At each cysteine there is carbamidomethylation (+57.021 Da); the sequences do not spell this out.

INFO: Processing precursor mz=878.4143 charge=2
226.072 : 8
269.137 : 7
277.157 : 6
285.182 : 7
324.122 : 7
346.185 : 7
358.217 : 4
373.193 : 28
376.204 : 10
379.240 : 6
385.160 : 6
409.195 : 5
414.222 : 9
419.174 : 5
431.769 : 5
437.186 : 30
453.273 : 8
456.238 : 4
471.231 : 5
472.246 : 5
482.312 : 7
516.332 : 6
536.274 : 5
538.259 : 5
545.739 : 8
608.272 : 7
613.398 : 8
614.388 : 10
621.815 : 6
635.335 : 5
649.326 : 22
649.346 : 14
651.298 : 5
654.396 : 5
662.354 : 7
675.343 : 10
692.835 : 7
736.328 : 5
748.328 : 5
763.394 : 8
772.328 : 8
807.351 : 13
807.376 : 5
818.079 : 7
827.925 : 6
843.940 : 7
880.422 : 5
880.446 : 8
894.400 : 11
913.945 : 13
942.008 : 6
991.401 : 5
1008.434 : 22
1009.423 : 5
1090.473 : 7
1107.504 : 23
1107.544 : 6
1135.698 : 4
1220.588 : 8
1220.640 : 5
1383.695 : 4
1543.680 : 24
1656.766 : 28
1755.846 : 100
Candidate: VICYIVNSAEYCHK
Confidence in the match: almost certain, 99%
Mods: only the fixed ones
Molecular formula: C77H118N20O23S2
Error: +1.2 ppm
Share of listed intensity explained: 51%
Backbone bonds with an ion: 9 of 13
Stretches of unproven order: E10-K14
Peak annotations: 373.193 b3; 437.186 internal ICY; 545.739 y9-NH3++; 649.346 b5; 736.328 y5; 772.328 y12++; 807.351 y6; 894.400 y7; 991.401 y8-NH3; 1008.434 y8; 1090.473 y9-NH3; 1107.504 y9; 1220.588 y10; 1543.680 y12; 1656.766 y13; 1755.846 parent

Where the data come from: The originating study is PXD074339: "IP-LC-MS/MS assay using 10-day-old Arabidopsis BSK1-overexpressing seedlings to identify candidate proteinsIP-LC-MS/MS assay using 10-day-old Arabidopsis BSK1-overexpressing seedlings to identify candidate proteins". Organism: Arabidopsis thaliana. Sample conditions: material: seedlings; time: 10 days; extract: anti-GFP immunoprecipitation. The proteins were cleaved with trypsin. Note that the data were acquired on timsTOF Pro with CID fragmentation.